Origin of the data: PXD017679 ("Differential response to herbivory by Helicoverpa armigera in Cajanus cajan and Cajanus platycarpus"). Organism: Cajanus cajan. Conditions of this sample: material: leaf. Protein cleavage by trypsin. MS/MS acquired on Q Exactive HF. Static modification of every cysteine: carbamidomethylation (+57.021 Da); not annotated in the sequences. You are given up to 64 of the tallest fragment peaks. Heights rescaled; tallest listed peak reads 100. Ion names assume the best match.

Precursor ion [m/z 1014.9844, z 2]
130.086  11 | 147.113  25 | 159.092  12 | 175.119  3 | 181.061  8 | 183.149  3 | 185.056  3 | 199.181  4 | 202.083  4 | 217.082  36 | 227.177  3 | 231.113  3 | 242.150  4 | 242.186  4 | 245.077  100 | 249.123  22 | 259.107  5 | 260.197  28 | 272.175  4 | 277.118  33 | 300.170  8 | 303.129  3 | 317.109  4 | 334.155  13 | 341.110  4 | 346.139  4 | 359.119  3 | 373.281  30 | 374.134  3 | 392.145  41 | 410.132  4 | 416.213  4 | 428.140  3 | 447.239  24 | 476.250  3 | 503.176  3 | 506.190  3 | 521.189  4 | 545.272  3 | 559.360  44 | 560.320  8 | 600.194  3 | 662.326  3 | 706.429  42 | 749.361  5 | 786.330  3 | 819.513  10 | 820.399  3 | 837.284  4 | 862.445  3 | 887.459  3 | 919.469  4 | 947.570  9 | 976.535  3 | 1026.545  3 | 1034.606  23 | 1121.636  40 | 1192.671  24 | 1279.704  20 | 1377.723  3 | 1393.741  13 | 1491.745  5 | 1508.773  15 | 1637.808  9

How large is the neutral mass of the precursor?
M = (m/z − 1.00728) × 2 = 2027.954 Da.

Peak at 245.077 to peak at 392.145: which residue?
The peaks are 147.068 apart, matching phenylalanine (F) with residue mass 147.068.

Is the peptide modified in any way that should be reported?
No modification to report.

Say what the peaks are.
{"130.09": "y1-NH3", "147.11": "y1", "159.09": "imm(W)", "199.18": "internal LL-CO", "202.08": "internal NS", "217.08": "a2", "227.18": "internal LL", "242.15": "internal QI", "242.19": "y2-H2O", "245.08": "b2", "249.12": "internal EF-CO", "259.11": "internal EF-H2O", "260.20": "y2", "272.18": "internal WL-CO", "277.12": "internal EF", "300.17": "internal WL", "303.13": "internal SSQ", "317.11": "internal DNS", "334.16": "internal FW", "341.11": "internal EDN-H2O", "359.12": "internal EDN", "373.28": "y3", "374.13": "b3-H2O", "392.15": "b3", "416.21": "internal SSQI", "447.24": "internal IFW", "476.25": "internal SQIF", "503.18": "b4-H2O", "506.19": "internal FEDN", "521.19": "b4", "559.36": "y4", "560.32": "internal IFWL", "706.43": "y5", "819.51": "y6", "837.28": "b7", "947.57": "y7", "1034.61": "y8", "1121.64": "y9", "1192.67": "y10", "1279.70": "y11", "1393.74": "y12", "1491.75": "y13-NH3", "1508.77": "y13", "1637.81": "y14"}

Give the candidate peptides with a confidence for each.
DEFEDNSASSQIFWLLK (prob. 0.99)

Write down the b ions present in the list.
b2, b3, b4 and b7.

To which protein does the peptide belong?
peptidylprolyl isomerase (KK1_046615, A0A151QQR2), residues 370 to 386.

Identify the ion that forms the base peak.
For m/z 245.077, the assignment is b2: the first 2 residues (DE), charge 1+.

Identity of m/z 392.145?
The ion b3 gives the peak at m/z 392.145; it corresponds to the first 3 residues (DEF), charge 1+.